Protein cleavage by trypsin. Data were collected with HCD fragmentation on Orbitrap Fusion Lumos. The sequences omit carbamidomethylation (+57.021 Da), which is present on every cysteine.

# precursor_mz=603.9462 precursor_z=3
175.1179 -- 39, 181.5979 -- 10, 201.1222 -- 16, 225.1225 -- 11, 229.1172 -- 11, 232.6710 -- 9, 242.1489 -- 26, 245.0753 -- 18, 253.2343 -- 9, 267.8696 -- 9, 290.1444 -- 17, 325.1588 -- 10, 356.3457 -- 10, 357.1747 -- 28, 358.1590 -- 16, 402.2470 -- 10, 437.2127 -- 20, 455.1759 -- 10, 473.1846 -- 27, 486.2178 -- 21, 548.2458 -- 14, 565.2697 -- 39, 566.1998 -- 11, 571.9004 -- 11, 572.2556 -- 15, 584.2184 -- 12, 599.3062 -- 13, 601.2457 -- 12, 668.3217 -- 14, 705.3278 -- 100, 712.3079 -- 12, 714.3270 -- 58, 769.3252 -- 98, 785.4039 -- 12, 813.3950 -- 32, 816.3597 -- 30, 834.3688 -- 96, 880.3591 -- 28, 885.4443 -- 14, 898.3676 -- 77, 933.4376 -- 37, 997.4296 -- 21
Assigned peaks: 175.1179 = y1 +R, 290.1444 = y2 +D, 437.2127 = y3 +F, 565.2697 = y4 +Q, 712.3079 = y5 +M(+15.99), 769.3252 = y6 +G, 898.3676 = y7 +E, 997.4296 = y8 +V, 242.1489 = b2 +LQ, 357.1747 = b3 +D, 486.2178 = b4 +E, 599.3062 = b5 +L, 714.3270 = b6 +D, 813.3950 = b7 +V, 548.2458 = y4-NH3, 705.3278 = y6-CH4SO, 834.3688 = y7-CH4SO, 880.3591 = y7-H2O, 933.4376 = y8-CH4SO, 225.1225 = b2-NH3, 785.4039 = a7, 201.1222 = internal LD-CO, 229.1172 = internal LD, 245.0753 = internal DE, 358.1590 = internal DEL, 473.1846 = internal DELD
Rank 1: LQDELDVVEGM(+15.99)QFDR
Confidence: 0.99
Lower-ranked matches: none in contention
Mods: oxidation on M11
Molecular formula: C76H120N20O29S
Calculated mass: 1808.8251 Da
Precursor mass error: -4.6 ppm
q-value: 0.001
Order not shown by the fragments: L1-Q2